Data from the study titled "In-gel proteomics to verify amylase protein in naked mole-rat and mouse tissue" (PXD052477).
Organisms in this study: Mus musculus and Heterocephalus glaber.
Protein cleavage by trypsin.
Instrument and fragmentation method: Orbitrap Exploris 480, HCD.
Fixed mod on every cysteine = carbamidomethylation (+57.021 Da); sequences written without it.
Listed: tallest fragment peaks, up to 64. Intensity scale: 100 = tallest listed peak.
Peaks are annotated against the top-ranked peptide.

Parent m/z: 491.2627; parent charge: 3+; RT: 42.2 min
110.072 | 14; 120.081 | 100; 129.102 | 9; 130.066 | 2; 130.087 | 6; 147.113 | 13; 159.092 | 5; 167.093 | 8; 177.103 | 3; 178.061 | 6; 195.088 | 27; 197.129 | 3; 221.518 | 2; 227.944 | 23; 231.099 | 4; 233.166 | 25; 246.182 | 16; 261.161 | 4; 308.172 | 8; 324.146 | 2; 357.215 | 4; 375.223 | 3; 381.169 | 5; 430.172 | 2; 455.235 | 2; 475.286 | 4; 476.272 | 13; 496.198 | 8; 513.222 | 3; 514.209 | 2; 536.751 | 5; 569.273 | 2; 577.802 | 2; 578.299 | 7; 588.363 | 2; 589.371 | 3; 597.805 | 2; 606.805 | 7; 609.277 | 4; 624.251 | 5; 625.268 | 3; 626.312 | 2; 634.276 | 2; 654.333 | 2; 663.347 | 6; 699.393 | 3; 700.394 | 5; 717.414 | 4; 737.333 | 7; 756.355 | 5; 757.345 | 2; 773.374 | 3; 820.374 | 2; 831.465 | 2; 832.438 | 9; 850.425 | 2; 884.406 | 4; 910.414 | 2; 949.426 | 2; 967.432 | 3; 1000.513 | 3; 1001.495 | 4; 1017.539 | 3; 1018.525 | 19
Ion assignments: 147.113 = y1 +K; 246.182 = y2 +V; 475.286 = y4 +TQ; 588.363 = y5 +L; 831.465 = y7 +DQ; 1017.539 = y8 +W; 577.802 = y9++ +H; 261.161 = b2 +FL; 455.235 = b4 +GH; 756.355 = b6 +WD; 884.406 = b7 +Q; 663.347 = b11++; 129.102 = y1-H2O; 130.087 = y1-NH3; 357.215 = y3-NH3; 699.393 = y6-NH3; 1000.513 = y8-NH3; 597.805 = y10-NH3++; 654.333 = b11-H2O++; 233.166 = a2; 167.093 = internal-GH-CO; 195.088 = internal-GH; 308.172 = internal-LGH; 324.146 = internal-HW; 381.169 = internal-GHW; 430.172 = internal-WDQ; 496.198 = internal-GHWD; 110.072 = immonium H; 120.081 = immonium F; 159.092 = immonium W
Putative IDs:
  FLGHWDQLTQVK, 99%
Formula: C69H102N18O18; Monoisotopic mass: 1470.7619 Da; Mass error: +2.9 ppm; Explained intensity: 64%; Bonds covered: 9 of 11; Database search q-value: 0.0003; Order not fixed by the main ion series: F1-L2, T9-Q10